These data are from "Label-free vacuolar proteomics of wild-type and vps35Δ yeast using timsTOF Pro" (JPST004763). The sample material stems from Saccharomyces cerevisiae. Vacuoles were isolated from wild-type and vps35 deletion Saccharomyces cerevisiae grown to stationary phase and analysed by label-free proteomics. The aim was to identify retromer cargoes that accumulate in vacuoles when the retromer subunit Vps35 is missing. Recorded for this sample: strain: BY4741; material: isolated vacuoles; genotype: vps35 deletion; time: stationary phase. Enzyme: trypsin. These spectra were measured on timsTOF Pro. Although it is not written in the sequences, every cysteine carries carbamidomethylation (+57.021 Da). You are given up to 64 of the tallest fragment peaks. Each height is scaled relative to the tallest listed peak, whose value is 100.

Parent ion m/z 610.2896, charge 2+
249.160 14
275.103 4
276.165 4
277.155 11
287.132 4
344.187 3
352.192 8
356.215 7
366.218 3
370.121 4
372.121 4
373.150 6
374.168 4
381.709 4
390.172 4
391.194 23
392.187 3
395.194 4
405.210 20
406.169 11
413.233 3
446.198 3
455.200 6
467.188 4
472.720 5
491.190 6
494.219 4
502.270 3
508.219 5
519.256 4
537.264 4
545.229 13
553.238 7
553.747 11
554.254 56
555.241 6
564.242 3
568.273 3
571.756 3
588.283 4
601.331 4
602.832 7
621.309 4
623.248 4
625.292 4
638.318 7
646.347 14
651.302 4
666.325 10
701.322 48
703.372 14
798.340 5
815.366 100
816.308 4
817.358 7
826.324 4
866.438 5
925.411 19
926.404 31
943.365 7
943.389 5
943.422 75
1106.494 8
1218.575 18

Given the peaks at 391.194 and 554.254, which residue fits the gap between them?
Here the gap is 163.060, a match for tyrosine (Y) with its residue mass of 163.063.

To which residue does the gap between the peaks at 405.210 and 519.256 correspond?
Subtraction gives 114.046, which matches the residue mass of asparagine (N) (114.043).

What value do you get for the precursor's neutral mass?
Mass (neutral) 1218.565 Da, computed as (m/z − 1.00728) × 2.

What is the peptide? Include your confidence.
IYQNFYSER (prob. 99%)

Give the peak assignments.
391.194 -> y3 | 554.254 -> y4 | 701.322 -> y5 | 815.366 -> y6 | 943.422 -> y7 | 1106.494 -> y8 | 553.747 -> y8^2+ | 277.155 -> b2 | 405.210 -> b3 | 519.256 -> b4 | 666.325 -> b5 | 287.132 -> y2-NH3 | 374.168 -> y3-NH3 | 798.340 -> y6-NH3 | 925.411 -> y7-H2O | 926.404 -> y7-NH3 | 545.229 -> y8-NH3^2+ | 249.160 -> a2 | 406.169 -> internal YQN | 553.238 -> internal YQNF

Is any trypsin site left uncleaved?
There are none.

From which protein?
Transcriptional regulatory protein SDS3 (SDS3, P40505), residues 28 to 36.

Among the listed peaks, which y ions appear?
y3, y4, y5, y6, y7 and y8.